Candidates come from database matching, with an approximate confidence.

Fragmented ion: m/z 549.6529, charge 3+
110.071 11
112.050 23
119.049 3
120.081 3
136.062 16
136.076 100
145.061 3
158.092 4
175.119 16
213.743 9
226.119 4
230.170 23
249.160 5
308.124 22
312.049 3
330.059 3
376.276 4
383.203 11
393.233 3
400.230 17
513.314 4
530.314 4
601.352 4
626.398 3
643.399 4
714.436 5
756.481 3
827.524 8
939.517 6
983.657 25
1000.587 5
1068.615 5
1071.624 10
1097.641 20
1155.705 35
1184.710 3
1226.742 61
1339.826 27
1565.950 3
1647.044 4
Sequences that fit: {"SGYLAGDK(+229.16)LLPQR": "secure"}
Modified residues: a TMT 6/10/11-plex tag on K8; Calculated monoisotopic mass: 1645.9354 Da; Precursor mass error: +0.9 ppm; Cleavages seen: 9 of 12; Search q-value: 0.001; Source protein: Moesin (MSN, P26038); Protein's organism: Homo sapiens; Neutral mass: 1645.937 Da
What each peak is:
136.076: immonium Y
145.061: b(2)+
158.092: y(1)-NH3+
175.119: y(1)+
226.119: int PQ
230.170: tag ion
308.124: b(3)+
383.203: y(3)-NH3+
400.230: y(3)+
513.314: y(4)+
530.314: int GDK(+229.16)
601.352: int AGDK(+229.16)
626.398: y(5)+
643.399: int GDK(+229.16)L
983.657: y(6)+
1155.705: y(8)+
1226.742: y(9)+
1339.826: y(10)+

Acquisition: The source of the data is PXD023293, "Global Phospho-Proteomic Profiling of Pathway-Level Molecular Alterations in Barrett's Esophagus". Species sampled: Homo sapiens. Recorded for this sample: material: esophageal biopsy; multiplexed: Barrett's esophagus, paired adjacent normal and non-Barrett's control biopsies. Protease for the digest: trypsin. Acquisition instrument: Q Exactive HF-X. Note that fragments of known charge are reported as if singly charged.